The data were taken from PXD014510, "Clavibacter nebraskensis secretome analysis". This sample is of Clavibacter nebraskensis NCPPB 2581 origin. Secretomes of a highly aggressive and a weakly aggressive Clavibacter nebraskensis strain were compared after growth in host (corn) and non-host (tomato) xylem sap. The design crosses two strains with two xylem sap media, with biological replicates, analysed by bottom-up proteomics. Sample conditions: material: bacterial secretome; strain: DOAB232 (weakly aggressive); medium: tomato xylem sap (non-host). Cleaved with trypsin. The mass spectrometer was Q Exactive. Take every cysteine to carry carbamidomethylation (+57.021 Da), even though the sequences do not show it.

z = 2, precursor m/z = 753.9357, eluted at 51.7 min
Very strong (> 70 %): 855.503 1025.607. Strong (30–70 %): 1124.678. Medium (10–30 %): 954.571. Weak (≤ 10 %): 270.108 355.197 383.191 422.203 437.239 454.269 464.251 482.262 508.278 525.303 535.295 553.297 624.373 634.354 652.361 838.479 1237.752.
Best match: GPDLVAVPNVVGLTR
Estimated confidence: 0.90
Other candidates: none found
PTMs: none; Theoretical neutral mass: 1505.8566 Da; Precursor error: +0.2 ppm; Explained intensity: 96%; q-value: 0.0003; Protein: non-specific serine/threonine protein kinase (pknE, A0AAI8ZIU4); Position in protein: 580-594; Taxon: Clavibacter nebraskensis
Annotated peaks: y(8) = 855.503, y(9) = 954.571, y(10) = 1025.607, y(11) = 1124.678, y(12) = 1237.752, b(3) = 270.108, b(4) = 383.191, b(5) = 482.262, b(6) = 553.297, b(7) = 652.361, y(8)-NH3 = 838.479, b(5)-H2O = 464.251, b(7)-H2O = 634.354, a(4) = 355.197, a(6) = 525.303, a(7) = 624.373